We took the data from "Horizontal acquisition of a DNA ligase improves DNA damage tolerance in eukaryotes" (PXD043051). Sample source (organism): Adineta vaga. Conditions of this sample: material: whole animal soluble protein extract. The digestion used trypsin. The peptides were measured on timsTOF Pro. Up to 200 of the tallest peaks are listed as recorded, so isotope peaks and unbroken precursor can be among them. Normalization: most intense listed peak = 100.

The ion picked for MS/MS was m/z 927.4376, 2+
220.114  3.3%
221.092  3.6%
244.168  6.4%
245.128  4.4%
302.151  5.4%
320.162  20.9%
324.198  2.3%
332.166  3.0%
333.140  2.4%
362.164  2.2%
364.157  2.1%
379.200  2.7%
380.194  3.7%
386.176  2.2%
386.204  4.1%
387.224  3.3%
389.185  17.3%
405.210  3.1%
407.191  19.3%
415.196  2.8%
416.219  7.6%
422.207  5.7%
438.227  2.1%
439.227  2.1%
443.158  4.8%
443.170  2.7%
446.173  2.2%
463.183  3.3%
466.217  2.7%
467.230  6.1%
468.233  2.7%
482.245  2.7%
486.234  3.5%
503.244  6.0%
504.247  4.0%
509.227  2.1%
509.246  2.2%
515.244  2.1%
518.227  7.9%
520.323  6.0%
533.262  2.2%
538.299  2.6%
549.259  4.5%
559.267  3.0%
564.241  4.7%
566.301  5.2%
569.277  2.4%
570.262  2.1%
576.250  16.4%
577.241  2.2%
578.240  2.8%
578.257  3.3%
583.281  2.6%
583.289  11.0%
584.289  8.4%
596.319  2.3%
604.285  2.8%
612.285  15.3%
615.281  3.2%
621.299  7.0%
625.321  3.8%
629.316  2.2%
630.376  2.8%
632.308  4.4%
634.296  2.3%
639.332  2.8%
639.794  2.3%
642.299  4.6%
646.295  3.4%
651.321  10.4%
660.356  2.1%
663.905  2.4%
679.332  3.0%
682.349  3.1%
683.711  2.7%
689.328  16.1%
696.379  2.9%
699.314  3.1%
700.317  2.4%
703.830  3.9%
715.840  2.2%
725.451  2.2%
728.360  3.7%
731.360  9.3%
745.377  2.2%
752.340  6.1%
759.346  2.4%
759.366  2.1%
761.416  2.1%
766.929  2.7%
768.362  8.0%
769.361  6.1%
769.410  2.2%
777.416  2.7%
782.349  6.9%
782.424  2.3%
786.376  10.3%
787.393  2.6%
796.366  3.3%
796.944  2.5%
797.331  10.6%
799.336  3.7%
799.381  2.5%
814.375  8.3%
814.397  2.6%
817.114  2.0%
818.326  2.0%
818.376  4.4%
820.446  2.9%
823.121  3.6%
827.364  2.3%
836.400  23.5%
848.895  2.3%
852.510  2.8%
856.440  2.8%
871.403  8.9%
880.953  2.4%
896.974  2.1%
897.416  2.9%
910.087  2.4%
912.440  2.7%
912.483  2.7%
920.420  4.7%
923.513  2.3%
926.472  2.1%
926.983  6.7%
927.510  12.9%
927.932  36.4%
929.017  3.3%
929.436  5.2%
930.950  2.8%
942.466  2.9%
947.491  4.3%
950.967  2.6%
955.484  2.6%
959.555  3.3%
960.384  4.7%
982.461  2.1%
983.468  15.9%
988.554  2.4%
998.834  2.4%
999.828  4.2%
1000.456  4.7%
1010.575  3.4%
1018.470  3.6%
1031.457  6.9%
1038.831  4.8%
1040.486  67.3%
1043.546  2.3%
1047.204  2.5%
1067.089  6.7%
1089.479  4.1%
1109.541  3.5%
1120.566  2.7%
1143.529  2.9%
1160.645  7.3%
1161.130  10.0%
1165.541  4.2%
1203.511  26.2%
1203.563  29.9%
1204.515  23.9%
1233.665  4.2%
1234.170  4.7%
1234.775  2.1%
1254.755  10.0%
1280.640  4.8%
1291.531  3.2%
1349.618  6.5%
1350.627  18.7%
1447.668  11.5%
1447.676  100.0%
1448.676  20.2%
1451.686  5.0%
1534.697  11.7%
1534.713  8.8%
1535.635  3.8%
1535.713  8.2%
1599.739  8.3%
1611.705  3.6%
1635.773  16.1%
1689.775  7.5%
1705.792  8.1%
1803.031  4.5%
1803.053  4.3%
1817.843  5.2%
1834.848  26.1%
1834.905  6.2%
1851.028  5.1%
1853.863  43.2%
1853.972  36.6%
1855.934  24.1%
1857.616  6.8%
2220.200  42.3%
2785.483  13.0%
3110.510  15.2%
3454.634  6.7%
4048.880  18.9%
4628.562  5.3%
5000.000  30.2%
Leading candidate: FATSPFYGFFLC(cam)GDPK
Probability: 99%
Alternative assignments: -
Formula: C90H120N18O23S; Precursor error: +6.0 ppm; Share of listed intensity explained: 30%; Cleavages seen: 12 of 15
What each peak is: 244.168 is y2, 302.151 is b3-H2O, 320.162 is b3, 379.200 is a4, 389.185 is b4-H2O, 407.191 is b4, 416.219 is y4, 446.173 is LC(cam)GD internal, 486.234 is b5-H2O, 576.250 is y5, 612.285 is PFYGF internal, 651.321 is b6, 689.328 is y6, 715.840 is y12-NH3²⁺, 759.346 is y13-NH3²⁺, 796.366 is b7-H2O, 814.375 is b7, 818.376 is y14²⁺, 836.400 is y7, 871.403 is b8, 983.468 is y8, 1000.456 is b9-H2O, 1018.470 is b9, 1040.486 is y9, 1165.541 is b10, 1203.563 is y10, 1350.627 is y11, 1447.668 is y12, 1534.697 is y13, 1535.713 is y13 M+1, 1635.773 is y14, 1689.775 is y15-NH3, 1853.863 is precursor